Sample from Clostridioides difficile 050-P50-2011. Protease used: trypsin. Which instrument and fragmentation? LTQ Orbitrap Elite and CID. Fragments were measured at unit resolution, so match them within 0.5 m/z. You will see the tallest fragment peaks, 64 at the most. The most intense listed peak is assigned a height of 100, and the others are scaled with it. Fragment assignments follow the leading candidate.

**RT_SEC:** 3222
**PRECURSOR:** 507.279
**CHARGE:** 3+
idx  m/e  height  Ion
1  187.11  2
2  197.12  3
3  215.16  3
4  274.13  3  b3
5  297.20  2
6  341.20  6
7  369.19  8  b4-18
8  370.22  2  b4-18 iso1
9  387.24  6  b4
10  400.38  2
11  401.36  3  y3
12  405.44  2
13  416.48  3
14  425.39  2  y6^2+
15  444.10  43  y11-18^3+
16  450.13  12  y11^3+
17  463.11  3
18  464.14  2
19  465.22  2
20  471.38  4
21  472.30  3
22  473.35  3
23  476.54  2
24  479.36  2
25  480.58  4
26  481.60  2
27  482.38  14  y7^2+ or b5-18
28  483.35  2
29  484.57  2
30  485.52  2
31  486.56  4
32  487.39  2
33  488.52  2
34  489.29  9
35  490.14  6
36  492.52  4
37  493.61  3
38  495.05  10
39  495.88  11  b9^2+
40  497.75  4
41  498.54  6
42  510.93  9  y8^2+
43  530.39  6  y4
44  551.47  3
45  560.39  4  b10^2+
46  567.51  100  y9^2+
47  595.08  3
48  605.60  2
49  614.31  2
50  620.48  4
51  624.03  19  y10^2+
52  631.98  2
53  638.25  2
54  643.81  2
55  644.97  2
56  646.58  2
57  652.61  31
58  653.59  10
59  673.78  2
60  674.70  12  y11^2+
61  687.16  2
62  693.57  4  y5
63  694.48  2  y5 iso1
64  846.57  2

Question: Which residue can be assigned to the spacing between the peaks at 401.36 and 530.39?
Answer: The separation is 129.03, consistent with glutamate (E) at residue mass 129.04.

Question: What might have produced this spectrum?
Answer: GDTILGNRYEIIR, 0.99

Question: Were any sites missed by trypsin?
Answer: The count is 1, after R8.

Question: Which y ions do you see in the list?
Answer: y3, y4, y5, y6, y8, y9, y10 and y11.

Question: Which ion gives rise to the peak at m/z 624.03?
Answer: m/z 624.03, ion y10^2+, the last 10 residues (ILGNRYEIIR), charge 2+.